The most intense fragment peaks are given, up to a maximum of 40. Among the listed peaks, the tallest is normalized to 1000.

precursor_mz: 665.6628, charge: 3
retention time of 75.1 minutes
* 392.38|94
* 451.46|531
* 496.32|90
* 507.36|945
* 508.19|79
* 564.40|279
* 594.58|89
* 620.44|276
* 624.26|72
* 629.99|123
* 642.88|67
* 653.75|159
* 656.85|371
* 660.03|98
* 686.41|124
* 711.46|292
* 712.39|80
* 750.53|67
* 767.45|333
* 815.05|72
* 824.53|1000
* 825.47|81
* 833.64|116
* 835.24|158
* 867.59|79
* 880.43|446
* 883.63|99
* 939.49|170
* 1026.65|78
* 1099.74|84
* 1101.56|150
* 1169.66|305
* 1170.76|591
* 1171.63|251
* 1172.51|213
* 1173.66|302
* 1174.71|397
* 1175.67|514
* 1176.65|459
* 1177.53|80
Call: (tmtpro)-C(cam)FVTTNC(cam)ALQFSSR
Confidence in the match: 60%
Could also be: other (confidence 40%)
Neutral mass: 1993.967 Da
Annotated peaks:
mz,ion
496.32,y4
624.26,y5
642.88,y11^2
711.46,b3
594.58,b7^2
629.99,b8^2
686.41,b9^2
750.53,b10^2
867.59,b12^2
815.05,b11-18^2
660.03,p-18^3
712.39,b3+i

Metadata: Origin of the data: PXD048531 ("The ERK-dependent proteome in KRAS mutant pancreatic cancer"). The specimen is from Homo sapiens. Proteins were subjected to digestion with trypsin. Data were collected with CID fragmentation on Orbitrap Fusion Lumos. Fragments were measured at unit resolution, so match them within 0.5 m/z.